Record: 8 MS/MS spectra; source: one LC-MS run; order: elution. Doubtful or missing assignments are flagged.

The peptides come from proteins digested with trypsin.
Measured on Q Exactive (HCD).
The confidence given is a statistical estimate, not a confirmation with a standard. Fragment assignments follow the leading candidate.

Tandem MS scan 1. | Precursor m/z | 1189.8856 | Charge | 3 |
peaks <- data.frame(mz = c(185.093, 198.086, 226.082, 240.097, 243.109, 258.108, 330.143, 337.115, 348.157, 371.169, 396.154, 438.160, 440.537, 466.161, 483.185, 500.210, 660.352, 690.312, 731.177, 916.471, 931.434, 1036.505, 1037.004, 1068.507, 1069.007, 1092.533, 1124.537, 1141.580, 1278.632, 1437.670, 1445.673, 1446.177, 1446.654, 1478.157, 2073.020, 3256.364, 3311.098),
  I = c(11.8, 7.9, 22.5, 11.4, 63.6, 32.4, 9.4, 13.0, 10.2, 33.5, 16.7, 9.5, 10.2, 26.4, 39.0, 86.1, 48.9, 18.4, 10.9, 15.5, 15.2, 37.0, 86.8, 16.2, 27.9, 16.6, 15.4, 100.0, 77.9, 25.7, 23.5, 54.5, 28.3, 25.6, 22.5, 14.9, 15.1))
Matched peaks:
y_6 660.352
y_8 916.471
y_10 1141.580
y_11 1278.632
y_19^2 1068.507
b_2 243.109
b_3 371.169
b_4 500.210
y_19-CH4SO^2 1036.505
b_2-NH3 226.082
b_4-NH3 483.185
int(PS) 185.093
int(QE-H2O) 240.097
int(QE) 258.108
int(PSY-H2O) 330.143
int(PSY) 348.157
int(PSYLND) 690.312
y_19-CH4SO^2+i 1037.004
y_19^2+i 1069.007
Rank 1: NQQEIPSYLNDEPPEGSM[+15.9949]KDHPQQQPGMLSR selected as M+1
Confidence in the match: 0.75
Other contenders: NQQEIPSYLN[+0.9840]DEPPEGSM[+15.9949]KDHPQQQPGMLSR (prob. 0.10)
Organism: Homo sapiens
Observed mass: 3566.635 Da (M+1 peak)

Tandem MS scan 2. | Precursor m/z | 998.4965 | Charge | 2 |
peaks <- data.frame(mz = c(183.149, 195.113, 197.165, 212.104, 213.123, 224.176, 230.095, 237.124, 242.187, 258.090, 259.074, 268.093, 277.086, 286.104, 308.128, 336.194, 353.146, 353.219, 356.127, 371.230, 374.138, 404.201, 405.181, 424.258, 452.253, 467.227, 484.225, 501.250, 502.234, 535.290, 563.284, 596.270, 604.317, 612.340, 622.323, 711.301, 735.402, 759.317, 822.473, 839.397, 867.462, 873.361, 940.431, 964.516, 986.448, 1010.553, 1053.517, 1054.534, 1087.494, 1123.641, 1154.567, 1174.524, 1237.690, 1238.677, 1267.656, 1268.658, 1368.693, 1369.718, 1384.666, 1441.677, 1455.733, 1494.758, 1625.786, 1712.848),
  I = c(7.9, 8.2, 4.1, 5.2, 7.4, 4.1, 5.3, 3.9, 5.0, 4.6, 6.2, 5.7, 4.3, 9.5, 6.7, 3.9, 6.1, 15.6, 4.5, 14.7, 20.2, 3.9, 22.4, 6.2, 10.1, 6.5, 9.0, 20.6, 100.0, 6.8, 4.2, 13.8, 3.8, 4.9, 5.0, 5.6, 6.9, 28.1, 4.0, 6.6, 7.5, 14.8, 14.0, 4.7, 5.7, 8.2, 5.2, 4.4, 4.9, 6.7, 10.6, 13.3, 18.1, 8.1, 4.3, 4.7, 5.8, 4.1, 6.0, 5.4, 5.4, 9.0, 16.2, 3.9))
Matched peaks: no assignments
Rank 1: no confident match
Observed mass: 1994.978 Da

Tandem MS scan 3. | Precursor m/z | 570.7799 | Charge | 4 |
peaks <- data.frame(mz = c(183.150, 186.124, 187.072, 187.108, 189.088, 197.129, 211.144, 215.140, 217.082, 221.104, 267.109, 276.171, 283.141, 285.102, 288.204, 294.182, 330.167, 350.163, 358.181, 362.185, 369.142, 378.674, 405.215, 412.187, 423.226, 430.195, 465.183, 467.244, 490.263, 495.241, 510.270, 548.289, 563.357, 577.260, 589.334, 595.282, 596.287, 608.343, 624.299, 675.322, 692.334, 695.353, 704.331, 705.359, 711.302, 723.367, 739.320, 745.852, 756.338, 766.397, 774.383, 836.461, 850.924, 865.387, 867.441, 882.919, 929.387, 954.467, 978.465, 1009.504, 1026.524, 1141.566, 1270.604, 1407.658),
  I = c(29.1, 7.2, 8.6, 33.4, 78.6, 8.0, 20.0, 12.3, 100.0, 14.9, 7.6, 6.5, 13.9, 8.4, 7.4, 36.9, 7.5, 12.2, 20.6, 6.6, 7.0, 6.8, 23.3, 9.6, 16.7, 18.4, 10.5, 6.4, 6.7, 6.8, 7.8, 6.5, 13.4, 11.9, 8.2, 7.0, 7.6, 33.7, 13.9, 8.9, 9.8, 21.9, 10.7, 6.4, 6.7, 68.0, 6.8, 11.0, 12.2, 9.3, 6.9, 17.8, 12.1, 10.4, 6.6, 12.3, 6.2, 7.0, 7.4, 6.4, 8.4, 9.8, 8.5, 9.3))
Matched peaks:
y_2 294.182
y_3 423.226
y_5 608.343
b_2 187.108
y_2-H2O 276.171
y_3-H2O 405.215
y_6-NH3 705.359
Rank 1: SVSELPIMHQDWLNGKEFK + a sodium ion in place of a proton (+21.982 Da) (site open)
Confidence in the match: 0.40
Observed mass: 2279.090 Da

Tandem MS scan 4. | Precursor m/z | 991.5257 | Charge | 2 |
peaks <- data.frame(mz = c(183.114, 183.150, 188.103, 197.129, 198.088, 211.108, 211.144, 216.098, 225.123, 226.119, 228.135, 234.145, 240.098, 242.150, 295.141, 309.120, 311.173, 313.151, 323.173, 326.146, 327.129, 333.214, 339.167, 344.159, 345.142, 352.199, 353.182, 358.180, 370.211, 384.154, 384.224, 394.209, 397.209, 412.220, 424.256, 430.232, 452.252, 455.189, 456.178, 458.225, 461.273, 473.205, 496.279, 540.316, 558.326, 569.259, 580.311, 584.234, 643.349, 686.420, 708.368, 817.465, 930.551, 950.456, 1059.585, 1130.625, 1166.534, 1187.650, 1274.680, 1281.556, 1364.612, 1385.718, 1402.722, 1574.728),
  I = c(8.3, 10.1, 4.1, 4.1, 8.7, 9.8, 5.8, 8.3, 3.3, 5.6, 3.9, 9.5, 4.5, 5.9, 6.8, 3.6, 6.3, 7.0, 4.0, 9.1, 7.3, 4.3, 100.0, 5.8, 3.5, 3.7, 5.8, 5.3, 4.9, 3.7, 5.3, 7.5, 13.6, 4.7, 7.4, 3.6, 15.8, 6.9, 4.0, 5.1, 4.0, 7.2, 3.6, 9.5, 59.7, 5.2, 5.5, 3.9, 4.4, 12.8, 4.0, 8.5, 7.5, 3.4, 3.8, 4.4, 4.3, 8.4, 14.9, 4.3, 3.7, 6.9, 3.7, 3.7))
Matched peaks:
y_3 333.214
y_5 461.273
y_6 558.326
y_7 686.420
b_2 197.129
b_4 473.205
y_6-H2O 540.316
b_4-NH3 456.178
b_5-NH3 584.234
int(GAS-H2O) 198.088
int(GAS) 216.098
int(PGA) 226.119
int(PGAS) 313.151
int(PGASV) 412.220
Rank 1: PVQ[+0.9840]M[+15.9949]QQPGAELVKPGASVK selected as M+1
Confidence in the match: 0.60
Observed mass: 1981.037 Da (M+1 peak)

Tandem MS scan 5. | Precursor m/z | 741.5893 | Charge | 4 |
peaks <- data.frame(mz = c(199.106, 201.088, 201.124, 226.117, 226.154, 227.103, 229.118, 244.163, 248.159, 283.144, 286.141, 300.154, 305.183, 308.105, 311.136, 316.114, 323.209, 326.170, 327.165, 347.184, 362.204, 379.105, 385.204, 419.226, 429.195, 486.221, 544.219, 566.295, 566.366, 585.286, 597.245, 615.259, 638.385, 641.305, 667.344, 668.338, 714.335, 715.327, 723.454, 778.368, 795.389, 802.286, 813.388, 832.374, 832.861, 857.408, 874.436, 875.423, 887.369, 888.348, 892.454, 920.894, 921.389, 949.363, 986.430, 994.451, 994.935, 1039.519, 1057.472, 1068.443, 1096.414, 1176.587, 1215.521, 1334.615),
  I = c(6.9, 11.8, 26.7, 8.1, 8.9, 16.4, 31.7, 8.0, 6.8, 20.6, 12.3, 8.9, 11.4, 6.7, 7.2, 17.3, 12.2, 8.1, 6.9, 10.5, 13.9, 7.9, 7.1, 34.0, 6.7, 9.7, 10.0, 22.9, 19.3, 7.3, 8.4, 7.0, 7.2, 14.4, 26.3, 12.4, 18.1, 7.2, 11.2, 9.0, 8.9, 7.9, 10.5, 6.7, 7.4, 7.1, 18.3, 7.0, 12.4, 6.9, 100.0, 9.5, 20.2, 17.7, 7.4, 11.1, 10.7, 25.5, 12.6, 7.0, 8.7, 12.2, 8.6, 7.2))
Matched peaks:
y_2 248.159
y_3 305.183
y_4 362.204
y_5 419.226
y_6 566.295
y_7 667.344
y_8 795.389
y_9 892.454
y_10 1039.519
y_11 1176.587
y_17^2 994.451
b_2 229.118
b_3 300.154
b_4 429.195
b_5 544.219
b_7 714.335
b_8 813.388
y_8-NH3 778.368
y_9-H2O 874.436
y_9-NH3 875.423
a_2 201.124
int(EA) 201.088
int(PQ) 226.117
int(DLG) 286.141
int(AED) 316.114
int(PQT) 327.165
Rank 1: VEAEDLGVYYC[+57.0215]W[+15.9949]QGTHFPQTFGGGTK
Confidence in the match: 0.65
Observed mass: 2962.328 Da

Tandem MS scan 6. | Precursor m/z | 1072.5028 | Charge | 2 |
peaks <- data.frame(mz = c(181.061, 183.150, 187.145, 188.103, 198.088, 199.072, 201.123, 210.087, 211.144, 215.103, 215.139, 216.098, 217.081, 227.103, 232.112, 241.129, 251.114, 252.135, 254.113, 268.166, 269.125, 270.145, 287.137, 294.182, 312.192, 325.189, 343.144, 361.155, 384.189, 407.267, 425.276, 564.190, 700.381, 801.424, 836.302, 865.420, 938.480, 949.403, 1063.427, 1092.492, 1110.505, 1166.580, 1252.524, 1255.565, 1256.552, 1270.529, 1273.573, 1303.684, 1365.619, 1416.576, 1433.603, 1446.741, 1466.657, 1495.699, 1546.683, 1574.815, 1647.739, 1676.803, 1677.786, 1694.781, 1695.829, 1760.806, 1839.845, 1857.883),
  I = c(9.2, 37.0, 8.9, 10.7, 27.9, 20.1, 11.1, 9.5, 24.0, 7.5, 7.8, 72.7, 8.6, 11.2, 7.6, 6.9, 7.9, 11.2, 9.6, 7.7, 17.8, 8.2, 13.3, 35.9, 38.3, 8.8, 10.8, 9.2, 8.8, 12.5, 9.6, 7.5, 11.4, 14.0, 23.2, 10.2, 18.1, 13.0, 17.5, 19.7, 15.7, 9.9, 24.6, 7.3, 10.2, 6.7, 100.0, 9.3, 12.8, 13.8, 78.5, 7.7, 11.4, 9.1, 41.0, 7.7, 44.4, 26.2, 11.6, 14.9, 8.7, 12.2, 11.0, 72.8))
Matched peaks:
y_5 564.190
y_8 836.302
y_9 949.403
y_10 1063.427
y_12 1273.573
y_13 1433.603
y_14 1546.683
y_15 1647.739
y_16 1760.806
y_17 1857.883
b_2 216.098
b_3 287.137
b_4 384.189
y_12-H2O 1255.565
y_12-NH3 1256.552
y_13-NH3 1416.576
y_17-H2O 1839.845
b_2-H2O 198.088
b_2-NH3 199.072
b_3-H2O 269.125
a_2 188.103
int(PL-CO) 183.150
int(LT-CO) 187.145
int(PL) 211.144
int(LT) 215.139
int(TAP-H2O) 252.135
int(TAP) 270.145
int(PLT-H2O) 294.182
int(PLT) 312.192
int(PLN) 325.189
int(PLTL) 425.276
Rank 1: NTAPLTLC[+57.0215]PLNIGSQGSTDY with a sodium ion in place of a proton (+21.982 Da); the site is not settled
Confidence in the match: 0.90
Organism: Homo sapiens
Observed mass: 2142.991 Da

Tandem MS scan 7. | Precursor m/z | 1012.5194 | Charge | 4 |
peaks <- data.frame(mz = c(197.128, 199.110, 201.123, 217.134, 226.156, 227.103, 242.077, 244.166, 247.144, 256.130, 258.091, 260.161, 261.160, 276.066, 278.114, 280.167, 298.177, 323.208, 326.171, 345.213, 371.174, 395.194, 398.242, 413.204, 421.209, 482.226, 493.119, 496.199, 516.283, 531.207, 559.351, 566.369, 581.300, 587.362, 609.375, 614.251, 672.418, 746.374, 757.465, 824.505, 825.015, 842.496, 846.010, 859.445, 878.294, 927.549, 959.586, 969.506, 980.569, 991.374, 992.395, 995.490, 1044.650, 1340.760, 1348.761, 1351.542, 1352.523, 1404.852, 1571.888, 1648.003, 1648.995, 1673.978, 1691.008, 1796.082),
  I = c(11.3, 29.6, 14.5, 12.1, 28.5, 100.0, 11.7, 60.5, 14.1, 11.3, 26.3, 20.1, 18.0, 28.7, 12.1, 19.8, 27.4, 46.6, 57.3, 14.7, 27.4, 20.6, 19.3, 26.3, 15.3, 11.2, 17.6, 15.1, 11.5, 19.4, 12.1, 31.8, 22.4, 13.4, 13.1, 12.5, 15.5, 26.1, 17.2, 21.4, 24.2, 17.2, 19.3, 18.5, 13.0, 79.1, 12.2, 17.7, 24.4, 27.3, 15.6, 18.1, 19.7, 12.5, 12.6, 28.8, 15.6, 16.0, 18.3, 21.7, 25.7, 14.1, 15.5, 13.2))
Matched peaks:
y_2 244.166
y_3 345.213
y_5 559.351
y_6 672.418
y_15 1691.008
y_15^2 846.010
y_24^2 1348.761
b_2 276.066
b_4 493.119
b_7 878.294
b_8 991.374
b_8^2 496.199
b_11 1351.542
y_2-H2O 226.156
y_15-NH3 1673.978
int(TVP-H2O) 280.167
int(TVP) 298.177
int(VPE) 326.171
int(PC[+57.0215]I) 371.174
int(PEVS) 413.204
int(SSVF) 421.209
int(PC[+57.0215]IC[+57.0215]) 531.207
Rank 1: DC[+57.0215]GC[+57.0215]KPC[+57.0215]IC[+57.0215]TVPEVSSVFIFPPK[+43.0058]PKDVLTITLTPK
Confidence in the match: 0.20
Other contenders: DC[+57.0215]GC[+57.0215]KPC[+57.0215]IC[+57.0215]TVPEVSSVFIFPPKPK[+43.0058]DVLTITLTPK (prob. 0.15)
Observed mass: 4046.048 Da

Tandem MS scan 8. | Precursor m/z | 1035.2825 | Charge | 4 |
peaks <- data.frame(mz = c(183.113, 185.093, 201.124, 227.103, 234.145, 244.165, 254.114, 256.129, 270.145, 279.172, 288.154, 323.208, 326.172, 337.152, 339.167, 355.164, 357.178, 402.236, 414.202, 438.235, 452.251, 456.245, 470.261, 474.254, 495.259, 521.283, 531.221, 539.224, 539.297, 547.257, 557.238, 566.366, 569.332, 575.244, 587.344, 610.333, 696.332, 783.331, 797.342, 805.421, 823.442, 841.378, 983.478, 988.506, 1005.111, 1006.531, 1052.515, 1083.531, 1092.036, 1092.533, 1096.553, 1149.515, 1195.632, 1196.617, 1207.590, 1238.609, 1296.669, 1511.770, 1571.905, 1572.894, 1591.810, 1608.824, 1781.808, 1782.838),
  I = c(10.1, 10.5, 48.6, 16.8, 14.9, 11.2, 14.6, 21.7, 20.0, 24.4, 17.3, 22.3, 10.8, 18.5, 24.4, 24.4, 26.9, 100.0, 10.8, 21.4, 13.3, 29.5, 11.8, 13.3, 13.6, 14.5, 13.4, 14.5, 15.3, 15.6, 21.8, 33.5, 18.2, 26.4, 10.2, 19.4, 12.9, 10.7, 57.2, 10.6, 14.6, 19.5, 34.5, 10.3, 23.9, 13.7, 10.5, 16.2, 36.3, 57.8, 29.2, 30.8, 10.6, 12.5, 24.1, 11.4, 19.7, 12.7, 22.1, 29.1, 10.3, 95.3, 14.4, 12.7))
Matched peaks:
y_2 234.145
y_4 402.236
y_5 539.297
y_5^2 270.145
y_6 610.333
y_8 823.442
y_9 983.478
y_10 1096.553
y_11 1195.632
y_12 1296.669
y_14 1511.770
y_15 1608.824
y_20^2 1092.036
b_2 201.124
b_3 288.154
b_5 474.254
b_6 587.344
b_10 1006.531
y_5-H2O 521.283
y_8-H2O 805.421
y_15-NH3 1591.810
y_20-NH3^2 1083.531
b_2-H2O 183.113
b_4-H2O 357.178
b_5-H2O 456.245
b_6-H2O 569.332
b_10-H2O 988.506
b_12-H2O 1238.609
int(PS) 185.093
int(PAS) 256.129
int(PSQT) 414.202
int(PSSTW[+15.9949]) 575.244
y_20^2+i 1092.533
Rank 1: TVSSVLQSGFYSLSSLVTVPSSTW[+15.9949]PSQTVIC[+57.0215]NVAHPASK
Confidence in the match: 0.35
Observed mass: 4137.101 Da